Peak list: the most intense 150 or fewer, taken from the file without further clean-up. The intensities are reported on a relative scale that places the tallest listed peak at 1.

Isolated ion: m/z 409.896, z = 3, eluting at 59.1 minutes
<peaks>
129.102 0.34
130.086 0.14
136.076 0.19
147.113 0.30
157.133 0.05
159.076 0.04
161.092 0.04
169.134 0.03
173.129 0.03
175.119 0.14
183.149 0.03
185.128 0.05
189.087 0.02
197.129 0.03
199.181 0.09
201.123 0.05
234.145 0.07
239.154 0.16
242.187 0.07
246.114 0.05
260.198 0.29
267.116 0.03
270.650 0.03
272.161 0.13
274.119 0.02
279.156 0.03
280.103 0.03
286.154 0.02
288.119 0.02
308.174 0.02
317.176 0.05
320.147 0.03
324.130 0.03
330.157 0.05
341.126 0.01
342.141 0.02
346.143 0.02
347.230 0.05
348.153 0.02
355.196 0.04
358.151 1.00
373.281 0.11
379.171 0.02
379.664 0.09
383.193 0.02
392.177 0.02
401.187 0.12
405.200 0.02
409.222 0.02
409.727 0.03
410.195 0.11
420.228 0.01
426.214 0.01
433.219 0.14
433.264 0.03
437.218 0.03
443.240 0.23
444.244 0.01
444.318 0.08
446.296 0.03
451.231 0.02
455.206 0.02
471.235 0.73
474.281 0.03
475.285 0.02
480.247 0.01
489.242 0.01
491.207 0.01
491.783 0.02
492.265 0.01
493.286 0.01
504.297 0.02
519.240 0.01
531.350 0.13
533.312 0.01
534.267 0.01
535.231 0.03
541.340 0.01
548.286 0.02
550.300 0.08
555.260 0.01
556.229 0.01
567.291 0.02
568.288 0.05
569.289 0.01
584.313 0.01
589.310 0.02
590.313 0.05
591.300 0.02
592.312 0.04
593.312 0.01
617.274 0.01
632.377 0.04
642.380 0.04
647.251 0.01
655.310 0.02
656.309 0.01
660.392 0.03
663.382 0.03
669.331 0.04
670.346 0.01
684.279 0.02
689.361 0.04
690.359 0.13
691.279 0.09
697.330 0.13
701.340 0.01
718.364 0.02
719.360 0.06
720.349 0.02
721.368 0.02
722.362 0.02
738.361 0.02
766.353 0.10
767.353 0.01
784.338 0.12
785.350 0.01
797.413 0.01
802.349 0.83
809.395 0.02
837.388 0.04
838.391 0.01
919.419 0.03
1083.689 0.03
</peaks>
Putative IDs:
- [Carbamidomethyl]-YHLPESAIIK (prob. 70%)
- YH[Carbamidomethyl]LPESAIIK (prob. 15%)
Precursor neutral mass: 1226.666 Da
Fragment annotation for the first candidate: 129.102 (y(1)-H2O) | 130.086 (y(1)-NH3) | 136.076 (imm. Y) | 147.113 (y(1)) | 157.133 (AI-CO internal) | 159.076 (SA internal) | 185.128 (AI internal) | 242.187 (y(2)-H2O) | 260.198 (y(2)) | 272.161 (SAI internal) | 288.119 (ESA internal) | 330.157 (a(2)) | 358.151 (b(2)) | 373.281 (y(3)) | 443.240 (a(3)) | 444.244 (a(3) M+1) | 444.318 (y(4)) | 471.235 (b(3)) | 504.297 (y(9)++) | 531.350 (y(5)) | 568.288 (b(4)) | 569.289 (b(4) M+1) | 642.380 (y(6)-H2O) | 660.392 (y(6)) | 669.331 (a(5)) | 697.330 (b(5)) | 766.353 (b(6)-H2O) | 767.353 (b(6)-H2O M+1) | 837.388 (b(7)-H2O) | 838.391 (b(7)-H2O M+1)

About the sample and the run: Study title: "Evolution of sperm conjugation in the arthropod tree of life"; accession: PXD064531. Sample conditions: organism: Cuerna striata; material: spermatostyles (pooled from several males); extract: SDS-PAGE gel slice, in-gel tryptic digest; fraction: gel slice 2. Peptides were produced with trypsin as the protease. Which instrument? Orbitrap Fusion Lumos.